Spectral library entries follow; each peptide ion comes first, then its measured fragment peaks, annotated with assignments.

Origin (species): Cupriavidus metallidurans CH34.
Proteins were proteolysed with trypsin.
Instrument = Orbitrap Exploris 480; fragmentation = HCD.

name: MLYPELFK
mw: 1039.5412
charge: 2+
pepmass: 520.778
ms2:
- [110.071, 2]
- [120.080, 10, "F immonium"]
- [129.102, 9, "y1-H2O+"]
- [130.086, 4, "y1-NH3+"]
- [136.075, 32, "Y immonium"]
- [147.112, 11, "y1+"]
- [169.133, 2]
- [172.115, 29]
- [185.061, 1]
- [197.128, 2]
- [199.108, 4, "internal PE-CO"]
- [217.137, 100, "a2+"]
- [227.102, 27, "internal PE"]
- [227.129, 2]
- [233.129, 3, "internal YP-CO"]
- [233.163, 2]
- [237.126, 2]
- [245.131, 19, "b2+"]
- [249.159, 6]
- [261.124, 7, "internal YP"]
- [276.170, 3, "y2-H2O+"]
- [294.181, 14, "y2+"]
- [312.193, 2]
- [317.183, 4, "y5++"]
- [340.186, 24, "internal PEL"]
- [340.235, 2]
- [356.220, 1]
- [390.165, 10, "internal YPE"]
- [398.716, 2, "y6++"]
- [407.263, 11, "y3+"]
- [453.277, 2]
- [459.263, 4]
- [475.249, 4]
- [487.254, 6, "internal PELF"]
- [503.253, 10]
- [536.310, 5, "y4+"]
- [597.346, 2]
- [615.356, 1, "y5-H2O+"]
- [622.314, 4]
- [633.360, 44, "y5+"]
- [796.419, 24, "y6+"]
- [909.504, 6, "y7+"]
Reliability: secure

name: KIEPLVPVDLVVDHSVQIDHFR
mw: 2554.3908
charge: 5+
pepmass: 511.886
ms2:
- [183.148, 16, "internal PL-CO"]
- [197.128, 29, "internal VP"]
- [201.123, 41, "internal DL-CO"]
- [211.144, 23, "internal PL"]
- [215.100, 8]
- [229.118, 33, "internal DL"]
- [253.092, 13, "internal DH"]
- [267.474, 7]
- [310.213, 17, "internal PLV"]
- [312.155, 33, "internal PVD"]
- [322.188, 15, "y2+"]
- [328.188, 27, "internal VDL"]
- [353.220, 11, "b3-H2O+"]
- [371.229, 24, "b3+"]
- [397.244, 15]
- [425.240, 14, "internal PVDL"]
- [459.246, 50, "y3+"]
- [468.282, 24, "b4+"]
- [470.000, 13]
- [470.511, 8]
- [484.580, 9, "y12+++"]
- [524.303, 10]
- [535.366, 11]
- [553.370, 15, "a5+"]
- [560.790, 8, "y9-H2O++"]
- [567.250, 8]
- [569.793, 28, "y9++"]
- [574.273, 20, "y4+"]
- [581.364, 100, "b5+"]
- [618.304, 9, "y10-H2O++"]
- [626.665, 9]
- [627.308, 12, "y10++"]
- [667.838, 11, "y11-H2O++"]
- [668.327, 10, "y11-NH3++"]
- [676.836, 22, "y11++"]
- [680.439, 32, "b6+"]
- [687.361, 17, "y5+"]
- [717.864, 11, "y12-NH3++"]
- [726.369, 17, "y12++"]
- [726.879, 26]
- [784.429, 9]
- [815.416, 27, "y6+"]
- [832.419, 13]
- [840.431, 19, "y14++"]
- [840.928, 38]
- [889.953, 9, "y15++"]
- [890.954, 10]
- [914.484, 21, "y7+"]
- [915.499, 12]
- [1001.510, 41, "y8+"]
- [1138.575, 15, "y9+"]
- [1253.604, 18, "y10+"]
- [1352.644, 11]
- [1353.669, 9]
- [1541.047, 7]
- [2315.118, 7]
Reliability: secure